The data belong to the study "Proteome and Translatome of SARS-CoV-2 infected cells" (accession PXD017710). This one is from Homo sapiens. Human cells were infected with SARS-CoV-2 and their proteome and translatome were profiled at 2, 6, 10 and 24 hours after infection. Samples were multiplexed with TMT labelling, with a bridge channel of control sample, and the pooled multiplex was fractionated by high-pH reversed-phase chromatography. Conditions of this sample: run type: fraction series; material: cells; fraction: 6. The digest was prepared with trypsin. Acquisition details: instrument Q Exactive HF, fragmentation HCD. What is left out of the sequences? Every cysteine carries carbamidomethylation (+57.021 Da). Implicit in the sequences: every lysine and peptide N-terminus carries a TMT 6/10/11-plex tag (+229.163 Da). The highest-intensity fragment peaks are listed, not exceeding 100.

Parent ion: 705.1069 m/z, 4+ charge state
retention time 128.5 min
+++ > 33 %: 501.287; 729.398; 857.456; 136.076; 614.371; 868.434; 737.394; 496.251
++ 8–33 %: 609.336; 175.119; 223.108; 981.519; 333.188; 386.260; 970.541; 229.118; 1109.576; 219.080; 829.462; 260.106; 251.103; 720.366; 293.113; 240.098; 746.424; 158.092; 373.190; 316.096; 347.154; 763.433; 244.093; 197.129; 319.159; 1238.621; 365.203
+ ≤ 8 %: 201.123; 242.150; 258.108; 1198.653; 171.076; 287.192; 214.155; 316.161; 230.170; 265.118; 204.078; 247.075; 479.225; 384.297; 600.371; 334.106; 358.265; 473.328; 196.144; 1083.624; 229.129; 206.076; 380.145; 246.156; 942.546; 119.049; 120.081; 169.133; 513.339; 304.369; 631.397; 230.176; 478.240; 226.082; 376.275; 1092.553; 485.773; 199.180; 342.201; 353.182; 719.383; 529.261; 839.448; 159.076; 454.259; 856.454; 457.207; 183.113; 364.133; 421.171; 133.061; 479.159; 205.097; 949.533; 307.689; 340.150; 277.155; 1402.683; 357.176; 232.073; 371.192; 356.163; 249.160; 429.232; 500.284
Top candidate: GVDLDQLLDMSYEQLMQLYSAR - very strong
Explained intensity: 83% | Cleavages seen: 19 of 21 | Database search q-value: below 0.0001 | Protein's organism: Homo sapiens | Observed mass: 2816.398 Da | Stretches of unproven order: M10-Y12
Peaks accounted for:
- imm Y, 136.076
- y1-NH3, 158.092
- int. SA, 159.076
- y1, 175.119
- int. DL-CO, 201.123
- int. QL-CO, 214.155
- int. MS, 219.080
- int. SY-CO, 223.108
- int. DL, 229.118
- y2-NH3, 229.129
- cleaved tag, 230.170
- int. EQ-H2O, 240.098
- int. QL, 242.150
- int. DQ, 244.093
- y2, 246.156
- int. DM, 247.075
- int. LY-CO, 249.160
- int. SY, 251.103
- int. EQ, 258.108
- int. MQ, 260.106
- int. YE-CO, 265.118
- int. LY, 277.155
- b1, 287.192
- int. YE, 293.113
- int. DMS-H2O, 316.096
- y3-NH3, 316.161
- y3, 333.188
- int. DMS, 334.106
- int. LLD, 342.201
- int. EQL-H2O, 353.182
- int. LDQ, 357.176
- a2, 358.265
- int. EQL, 371.192
- int. QLM, 373.190
- int. SYE, 380.145
- b2, 386.260
- int. YEQ, 421.171
- y4-H2O, 478.240
- y4-NH3, 479.225
- y4, 496.251
- b3, 501.287
- y5, 609.336
- b4, 614.371
- y6-H2O, 719.383
- y6-NH3, 720.366
- b5, 729.398
- y6, 737.394
- a6, 829.462
- b6-H2O, 839.448
- b6, 857.456
- y7, 868.434
- a7, 942.546
- b7, 970.541
- y8, 981.519
- b8, 1083.624
- y9-NH3, 1092.553
- y9, 1109.576
- b9, 1198.653
- y10, 1238.621